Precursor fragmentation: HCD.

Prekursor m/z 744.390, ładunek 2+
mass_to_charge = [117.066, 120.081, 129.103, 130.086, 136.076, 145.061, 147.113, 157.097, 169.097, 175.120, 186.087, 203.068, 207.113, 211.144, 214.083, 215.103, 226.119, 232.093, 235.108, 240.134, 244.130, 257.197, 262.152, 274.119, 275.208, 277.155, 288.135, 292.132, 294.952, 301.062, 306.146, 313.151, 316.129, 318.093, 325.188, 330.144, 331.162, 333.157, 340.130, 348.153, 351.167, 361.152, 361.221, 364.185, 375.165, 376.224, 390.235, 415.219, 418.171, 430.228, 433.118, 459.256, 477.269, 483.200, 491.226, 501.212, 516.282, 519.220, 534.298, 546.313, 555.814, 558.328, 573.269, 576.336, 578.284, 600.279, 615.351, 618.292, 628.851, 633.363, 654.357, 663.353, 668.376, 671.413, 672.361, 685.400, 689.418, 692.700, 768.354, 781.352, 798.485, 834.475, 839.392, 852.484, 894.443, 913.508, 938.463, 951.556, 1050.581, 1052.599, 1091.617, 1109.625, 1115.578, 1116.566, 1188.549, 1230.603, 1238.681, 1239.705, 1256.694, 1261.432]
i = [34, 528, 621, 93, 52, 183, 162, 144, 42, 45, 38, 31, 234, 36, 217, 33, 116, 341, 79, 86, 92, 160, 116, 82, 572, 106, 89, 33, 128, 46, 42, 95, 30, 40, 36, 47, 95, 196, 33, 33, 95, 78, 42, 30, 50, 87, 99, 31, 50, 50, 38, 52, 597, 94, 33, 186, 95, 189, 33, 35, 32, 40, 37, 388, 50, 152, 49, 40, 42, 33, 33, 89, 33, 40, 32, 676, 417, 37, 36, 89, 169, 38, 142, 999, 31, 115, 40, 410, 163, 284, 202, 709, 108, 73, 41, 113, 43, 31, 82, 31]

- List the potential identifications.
  #1 SGSFGTVYLVSDKK (prob. 0.99)

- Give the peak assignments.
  {"852.484": "y7", "1109.625": "y10", "129.103": "y1-18", "477.269": "y4", "275.208": "y2", "120.081": "imm. F", "689.418": "y6", "951.556": "y8", "576.336": "y5", "232.093": "b3", "1052.599": "y9", "207.113": "internal-SF-28", "214.083": "b3-18", "1091.617": "y10-18", "519.220": "b6-18", "145.061": "b2", "147.113": "y1", "257.197": "y2-18", "277.155": "internal-YL", "390.235": "y3", "313.151": "internal-SDK-18", "331.162": "internal-SDK", "130.086": "y1-17", "244.130": "internal-DK", "663.353": "y12-18(2+)", "288.135": "internal-FGT-18", "781.352": "b8-18", "376.224": "internal-VYL", "1256.694": "y11", "274.119": "internal-GSF-18", "235.108": "internal-SF", "361.152": "b4-18", "136.076": "imm. Y", "459.256": "y4-18", "418.171": "b5-18", "430.228": "internal-VSDK", "1238.681": "y11-18", "306.146": "internal-FGT", "628.851": "y11(2+)", "558.328": "y5-18", "618.292": "b7-18", "671.413": "y6-18", "834.475": "y7-18", "546.313": "y10-18(2+)", "117.066": "a2", "292.132": "internal-GSF", "672.361": "y12(2+)", "415.219": "internal-LVSD", "894.443": "b9-18", "203.068": "internal-SD", "364.185": "internal-TVY"}

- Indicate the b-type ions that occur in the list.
  b2 and b3.

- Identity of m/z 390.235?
  m/z 390.235: y3, the last 3 residues (DKK), charge 1+.